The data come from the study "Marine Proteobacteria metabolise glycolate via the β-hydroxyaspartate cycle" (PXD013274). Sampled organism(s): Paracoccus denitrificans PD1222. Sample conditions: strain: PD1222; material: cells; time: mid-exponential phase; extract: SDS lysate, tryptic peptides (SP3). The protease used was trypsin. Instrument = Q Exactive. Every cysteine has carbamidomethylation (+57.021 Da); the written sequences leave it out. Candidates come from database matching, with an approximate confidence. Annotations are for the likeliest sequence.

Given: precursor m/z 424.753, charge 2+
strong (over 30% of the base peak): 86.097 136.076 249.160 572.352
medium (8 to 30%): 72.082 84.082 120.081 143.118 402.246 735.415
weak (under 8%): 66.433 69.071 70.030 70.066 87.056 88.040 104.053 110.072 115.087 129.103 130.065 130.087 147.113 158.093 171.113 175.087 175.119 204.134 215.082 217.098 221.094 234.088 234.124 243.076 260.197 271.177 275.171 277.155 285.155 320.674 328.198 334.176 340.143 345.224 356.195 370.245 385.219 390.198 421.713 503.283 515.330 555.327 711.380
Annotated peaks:
86.097 → imm. L/I
136.076 → imm. Y
143.118 → internal-GL-CO
158.093 → y(1)-NH3
171.113 → internal-GL
175.119 → y(1)
221.094 → internal-YG
249.160 → a(2)
271.177 → y(2)-NH3
277.155 → b(2)
285.155 → internal-GLGG
328.198 → y(3)-NH3
334.176 → b(3)
345.224 → y(3)
385.219 → y(4)-NH3
402.246 → y(4)
515.330 → y(5)
555.327 → y(6)-NH3
572.352 → y(6)
735.415 → y(7)
Proposed sequence: IYGLGGLR
Conf.: almost certain, 99%
Other contenders: none
Matched intensity: 73% | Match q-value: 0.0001 | Protein match: Histidinol-phosphate aminotransferase (hisC, Q51687) | Residues: 222-229 | Organism: Paracoccus denitrificans | Precursor neutral mass: 847.491 Da | Stretches of unproven order: G6-L7
Further peaks fit a co-eluting peptide: NFGIMAHIDAGK (3+, m/z 425.22): y(1) 147.113, y(2) 204.134, y(3) 275.171, y(4) 390.198, y(5) 503.283, y(7) 711.380